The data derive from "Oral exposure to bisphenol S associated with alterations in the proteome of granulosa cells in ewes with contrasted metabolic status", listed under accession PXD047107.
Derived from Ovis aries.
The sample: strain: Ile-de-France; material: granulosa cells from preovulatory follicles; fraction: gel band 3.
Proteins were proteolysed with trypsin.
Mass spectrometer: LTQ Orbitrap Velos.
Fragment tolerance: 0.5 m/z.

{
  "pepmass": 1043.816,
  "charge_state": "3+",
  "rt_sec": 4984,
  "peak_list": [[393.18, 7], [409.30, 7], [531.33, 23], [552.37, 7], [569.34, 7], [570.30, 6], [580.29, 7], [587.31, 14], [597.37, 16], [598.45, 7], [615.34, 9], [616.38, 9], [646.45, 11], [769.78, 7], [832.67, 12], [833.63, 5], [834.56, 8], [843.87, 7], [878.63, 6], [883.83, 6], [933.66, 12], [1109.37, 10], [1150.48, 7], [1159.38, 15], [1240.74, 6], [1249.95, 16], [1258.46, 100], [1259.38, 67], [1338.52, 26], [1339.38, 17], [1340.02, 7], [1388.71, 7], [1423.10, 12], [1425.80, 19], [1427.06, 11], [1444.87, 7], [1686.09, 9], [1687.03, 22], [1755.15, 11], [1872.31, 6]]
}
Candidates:
1) FGSYC[Carbamidomethyl]PTTC[Propionamide]GIADFLSNYQTSVDKDLR - very weak, 35%
Explained peaks: y4 531.33 | a5 587.31 | b5-H2O 597.37 | b5-H2O isotope 598.45 | b5 615.34 | y5 646.45 | y7 832.67 | y7 isotope 833.63 | y14-H2O++ 834.56 | y8 933.66 | y20++ 1159.38 | b11-H2O 1240.74 | y22++ 1258.46 | y23++ or y11 1338.52 | y12 1425.80 | b13 1444.87 | y14 1686.09